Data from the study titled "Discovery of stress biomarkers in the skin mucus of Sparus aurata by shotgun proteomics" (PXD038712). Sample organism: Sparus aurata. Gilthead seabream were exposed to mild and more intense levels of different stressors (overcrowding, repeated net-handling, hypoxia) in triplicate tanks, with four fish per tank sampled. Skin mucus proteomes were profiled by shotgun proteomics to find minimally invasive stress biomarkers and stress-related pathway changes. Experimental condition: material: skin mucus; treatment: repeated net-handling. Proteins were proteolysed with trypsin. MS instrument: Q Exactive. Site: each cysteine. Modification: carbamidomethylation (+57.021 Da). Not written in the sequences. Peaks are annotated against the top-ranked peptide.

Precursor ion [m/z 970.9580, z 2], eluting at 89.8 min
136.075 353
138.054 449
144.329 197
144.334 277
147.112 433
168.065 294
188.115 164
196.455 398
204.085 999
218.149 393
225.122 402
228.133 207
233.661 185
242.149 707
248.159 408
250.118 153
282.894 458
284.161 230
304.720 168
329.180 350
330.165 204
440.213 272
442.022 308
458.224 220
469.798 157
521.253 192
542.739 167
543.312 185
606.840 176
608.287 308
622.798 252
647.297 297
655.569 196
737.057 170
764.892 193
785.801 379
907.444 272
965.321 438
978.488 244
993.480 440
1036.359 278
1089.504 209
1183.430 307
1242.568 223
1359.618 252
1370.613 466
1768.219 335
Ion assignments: 147.112 y(1)+ +K | 248.159 y(2)+ +T | 521.253 y(5)+ +SAD | 608.287 y(6)+ +S | 993.480 y(10)+ | 1370.613 y(13)+ +ETM(ox) | 242.149 b(2)+ +LQ | 329.180 b(3)+ +S | 458.224 b(4)+ +E | 225.122 b(2)-NH3+ | 440.213 b(4)-H2O+ | 330.165 internal SEI
Call: LQSEIETM(ox)SANLSSADTK
Conf.: confident, 99%
Modifications: oxidation on M8
Chemical formula: C78H133N21O34S
Mass error: -1.5 ppm
Protein: Myosin-10-like (myh14, A0A671X9Y8)
Location: 1345-1362
Organism: Sparus aurata
Measured neutral mass: 1939.901 Da